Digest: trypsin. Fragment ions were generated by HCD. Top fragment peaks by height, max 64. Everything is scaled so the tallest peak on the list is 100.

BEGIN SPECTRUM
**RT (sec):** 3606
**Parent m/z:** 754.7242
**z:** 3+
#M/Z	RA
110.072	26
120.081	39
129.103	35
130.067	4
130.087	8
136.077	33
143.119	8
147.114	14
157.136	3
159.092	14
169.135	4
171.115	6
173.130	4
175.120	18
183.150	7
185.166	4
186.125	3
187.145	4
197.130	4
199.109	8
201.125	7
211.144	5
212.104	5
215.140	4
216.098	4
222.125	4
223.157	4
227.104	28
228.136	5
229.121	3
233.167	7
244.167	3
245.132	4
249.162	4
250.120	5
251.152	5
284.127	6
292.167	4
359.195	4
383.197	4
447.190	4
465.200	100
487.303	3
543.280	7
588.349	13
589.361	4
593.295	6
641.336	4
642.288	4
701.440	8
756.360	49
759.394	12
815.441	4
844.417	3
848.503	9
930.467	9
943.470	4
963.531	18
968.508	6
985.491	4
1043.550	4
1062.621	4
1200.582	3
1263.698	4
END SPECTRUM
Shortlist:
- KLDVSSEPETNVDFLTQLAR, probability 90%
Chemical formula: C98H160N26O35
Theoretical neutral mass: 2261.1539 Da
Precursor error: -1.4 ppm
Share of listed intensity explained: 20%
Backbone bonds with an ion: 9 of 19
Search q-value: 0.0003
Ion assignments: [(120.08, "immonium F"), (175.12, "y1"), (963.53, "y8"), (588.35, "y5"), (759.39, "b7"), (848.50, "y7"), (701.44, "y6"), (985.49, "b9"), (943.47, "b17-H2O++"), (487.30, "y4"), (1200.58, "b11")]